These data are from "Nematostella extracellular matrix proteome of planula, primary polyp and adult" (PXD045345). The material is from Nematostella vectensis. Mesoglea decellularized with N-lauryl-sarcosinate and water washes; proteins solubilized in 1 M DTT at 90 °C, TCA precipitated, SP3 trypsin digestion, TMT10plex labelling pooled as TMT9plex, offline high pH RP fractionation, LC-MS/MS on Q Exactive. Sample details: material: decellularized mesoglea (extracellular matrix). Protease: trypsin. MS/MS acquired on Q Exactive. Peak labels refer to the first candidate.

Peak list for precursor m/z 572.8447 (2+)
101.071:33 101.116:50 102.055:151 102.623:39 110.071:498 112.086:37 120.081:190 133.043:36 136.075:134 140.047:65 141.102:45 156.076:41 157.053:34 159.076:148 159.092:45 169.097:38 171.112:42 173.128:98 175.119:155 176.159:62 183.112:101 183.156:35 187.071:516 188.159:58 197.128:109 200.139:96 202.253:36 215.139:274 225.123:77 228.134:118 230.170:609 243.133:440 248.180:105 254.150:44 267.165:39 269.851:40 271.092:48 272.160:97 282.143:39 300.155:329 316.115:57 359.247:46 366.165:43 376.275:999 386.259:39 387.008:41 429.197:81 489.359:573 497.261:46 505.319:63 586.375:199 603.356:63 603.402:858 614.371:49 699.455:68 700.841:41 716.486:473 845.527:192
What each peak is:
* 376.275 = y1
* 603.402 = y3
* 230.170 = tag ion
* 489.359 = y2
* 187.071 = b2
* 716.486 = y4
* 243.133 = int(EL)
* 300.155 = b3
* 215.139 = int(EL-CO)
* 586.375 = y3-NH3
* 845.527 = y5
* 102.055 = immonium E
* 159.076 = a2
* 228.134 = int(LN)
* 272.160 = a3
* 200.139 = int(LN-CO)
* 429.197 = b4
* 225.123 = int(EL-H2O)
* 699.455 = y4-NH3
* 359.247 = y1-NH3
* 282.143 = b3-H2O
Likeliest peptide: GELELNLK[TMT6plex] - 99%
PTMs: a TMT 6/10/11-plex tag on K8
Theoretical neutral mass: 1143.6702 Da
Precursor mass error: +4.0 ppm
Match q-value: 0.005
Protein match: Uncharacterized protein (NEMVEDRAFT_v1g239955, A7RQE8)
Organism: Nematostella vectensis
Neutral mass: 1143.675 Da